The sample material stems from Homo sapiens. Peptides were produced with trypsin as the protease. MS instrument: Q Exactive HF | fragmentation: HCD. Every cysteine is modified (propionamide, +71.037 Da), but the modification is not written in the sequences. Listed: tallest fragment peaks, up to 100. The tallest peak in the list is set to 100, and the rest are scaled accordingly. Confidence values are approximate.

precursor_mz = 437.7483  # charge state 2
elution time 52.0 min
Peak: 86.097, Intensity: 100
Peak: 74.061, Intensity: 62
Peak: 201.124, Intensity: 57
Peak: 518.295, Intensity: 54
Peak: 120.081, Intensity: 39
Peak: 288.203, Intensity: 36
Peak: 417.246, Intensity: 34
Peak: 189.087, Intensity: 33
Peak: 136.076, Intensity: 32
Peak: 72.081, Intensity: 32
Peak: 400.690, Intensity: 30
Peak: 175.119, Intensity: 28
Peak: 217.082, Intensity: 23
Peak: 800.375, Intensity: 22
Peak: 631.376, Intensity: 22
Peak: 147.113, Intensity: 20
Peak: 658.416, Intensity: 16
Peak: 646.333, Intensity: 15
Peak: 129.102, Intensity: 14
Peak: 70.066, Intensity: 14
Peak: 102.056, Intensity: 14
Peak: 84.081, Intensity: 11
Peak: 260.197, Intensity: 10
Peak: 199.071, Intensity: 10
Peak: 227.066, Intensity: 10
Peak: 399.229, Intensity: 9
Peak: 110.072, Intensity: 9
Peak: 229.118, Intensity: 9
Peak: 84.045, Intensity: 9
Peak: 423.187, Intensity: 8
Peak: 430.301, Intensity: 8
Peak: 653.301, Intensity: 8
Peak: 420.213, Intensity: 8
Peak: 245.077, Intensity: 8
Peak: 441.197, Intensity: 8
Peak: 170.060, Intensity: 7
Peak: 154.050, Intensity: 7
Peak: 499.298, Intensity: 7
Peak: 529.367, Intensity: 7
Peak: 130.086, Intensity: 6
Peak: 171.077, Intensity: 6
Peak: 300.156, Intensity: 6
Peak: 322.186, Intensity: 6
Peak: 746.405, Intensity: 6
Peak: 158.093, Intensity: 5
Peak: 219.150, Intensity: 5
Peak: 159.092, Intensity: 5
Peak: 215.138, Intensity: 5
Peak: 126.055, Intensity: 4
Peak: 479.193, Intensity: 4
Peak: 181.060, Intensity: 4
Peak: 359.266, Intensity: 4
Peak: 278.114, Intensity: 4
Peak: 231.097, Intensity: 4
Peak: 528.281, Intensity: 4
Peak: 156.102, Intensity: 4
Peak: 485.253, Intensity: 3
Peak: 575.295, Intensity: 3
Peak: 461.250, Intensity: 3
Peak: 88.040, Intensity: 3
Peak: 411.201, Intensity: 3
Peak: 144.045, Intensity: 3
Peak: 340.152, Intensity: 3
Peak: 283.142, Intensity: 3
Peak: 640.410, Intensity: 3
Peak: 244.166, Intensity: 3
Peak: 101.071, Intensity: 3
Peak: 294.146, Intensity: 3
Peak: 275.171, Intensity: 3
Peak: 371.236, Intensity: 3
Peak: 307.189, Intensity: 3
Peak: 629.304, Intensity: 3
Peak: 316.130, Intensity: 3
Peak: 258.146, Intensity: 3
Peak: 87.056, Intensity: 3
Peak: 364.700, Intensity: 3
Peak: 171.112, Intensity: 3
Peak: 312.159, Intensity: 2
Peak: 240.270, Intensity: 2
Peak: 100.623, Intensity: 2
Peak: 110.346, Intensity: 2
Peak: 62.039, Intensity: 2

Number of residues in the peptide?
A total of 8 residues.

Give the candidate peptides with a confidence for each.
SEEVAVLK (prob. 0.99)

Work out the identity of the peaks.
imm. V = 72.081, imm. E-H2O = 84.045, imm. K-NH3 = 84.081, imm. L/I = 86.097, imm. E = 102.056, y(1)-H2O = 129.102, y(1)-NH3 = 130.086, y(1) = 147.113, a(2) = 189.087, b(2)-H2O = 199.071, b(2) = 217.082, y(2) = 260.197, int. EVA = 300.156, y(3) = 359.266, y(4) = 430.301, y(5) = 529.367, y(6)-H2O = 640.410, y(6) = 658.416

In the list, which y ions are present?
y1, y2, y3, y4, y5 and y6.

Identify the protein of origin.
Cyclin-H (CCNH, P51946), residues 267 to 274.